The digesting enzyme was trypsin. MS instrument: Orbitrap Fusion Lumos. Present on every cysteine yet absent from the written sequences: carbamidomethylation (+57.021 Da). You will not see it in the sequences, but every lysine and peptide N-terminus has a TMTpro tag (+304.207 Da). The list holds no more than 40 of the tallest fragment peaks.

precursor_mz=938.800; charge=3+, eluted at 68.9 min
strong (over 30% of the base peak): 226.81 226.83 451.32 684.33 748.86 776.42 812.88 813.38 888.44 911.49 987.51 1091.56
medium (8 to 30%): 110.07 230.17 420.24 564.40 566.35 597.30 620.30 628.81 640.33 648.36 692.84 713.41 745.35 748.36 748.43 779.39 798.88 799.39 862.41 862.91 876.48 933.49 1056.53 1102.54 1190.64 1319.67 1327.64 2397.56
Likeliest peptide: DGYTFVS(fo)HQQEVGTGYFDK (0.90)
PTMs: formylation on S7; Elemental formula: C115[13C]14H186N26[15N]4O40; Monoisotopic mass: 2813.3794 Da; Share of listed intensity explained: 52%; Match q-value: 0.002; Precursor neutral mass: 2813.378 Da; Residues the ladder does not order: G2-Y3, T4-F5, G13-T14
Assigned peaks:
ion	m/z
imm(H)	110.07
b(1)	420.24
y(1)	451.32
y(2)	566.35
b(8)++	620.30
b(3)	640.33
b(9)++	684.33
y(3)	713.41
b(10)++	748.36
b(10)++ isotope	748.86
y(11)-H2O++	779.39
b(11)++	812.88
b(11)++ isotope	813.38
b(12)++	862.41
b(12)++ isotope	862.91
y(4)	876.48
b(5)	888.44
y(5)	933.49
b(6)	987.51
y(7)	1091.56
b(7)	1102.54
y(8)	1190.64
y(9)	1319.67